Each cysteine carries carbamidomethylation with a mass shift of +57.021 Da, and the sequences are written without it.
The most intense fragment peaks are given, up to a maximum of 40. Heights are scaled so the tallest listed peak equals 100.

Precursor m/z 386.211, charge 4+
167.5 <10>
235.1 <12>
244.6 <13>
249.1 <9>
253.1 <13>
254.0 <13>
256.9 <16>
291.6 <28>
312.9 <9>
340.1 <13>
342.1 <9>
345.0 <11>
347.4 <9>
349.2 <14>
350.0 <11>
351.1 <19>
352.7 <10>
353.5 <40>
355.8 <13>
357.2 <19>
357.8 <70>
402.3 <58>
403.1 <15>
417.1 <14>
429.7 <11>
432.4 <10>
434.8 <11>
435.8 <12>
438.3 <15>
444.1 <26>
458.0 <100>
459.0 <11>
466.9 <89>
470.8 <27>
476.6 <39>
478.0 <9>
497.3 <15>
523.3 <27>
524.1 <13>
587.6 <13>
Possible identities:
1. DPRQIEVKQRLC (99%)
Mods: only the fixed ones | Theoretical neutral mass: 1540.8144 Da | Matched intensity: 29% | Bond coverage: 5 of 11 | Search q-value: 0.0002 | From protein: Histidinol-phosphate aminotransferase (his3, P36605) | Location: 54-65 | Organism: Schizosaccharomyces pombe | Measured neutral mass: 1540.815 Da | Residues whose order the peaks leave open: P2-R3, V7-C12
Labelled peaks: y6++ at 402.3; y7++ +E at 466.9; y8++ +I at 523.3; y9++ +Q at 587.6; y11+++ +PR at 476.6; b4 at 497.3; b4++ at 249.1

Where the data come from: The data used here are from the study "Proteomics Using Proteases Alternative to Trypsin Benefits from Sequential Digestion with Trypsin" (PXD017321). Origin (species): Schizosaccharomyces pombe OY26. Sample conditions: strain: oy26; material: whole cell lysate; extract: in-gel digest with AspN. Peptides were generated by digestion with Asp-N. Acquisition details: instrument LTQ Orbitrap Elite, fragmentation CID. The fragment scans are low resolution (about ±0.5 m/z).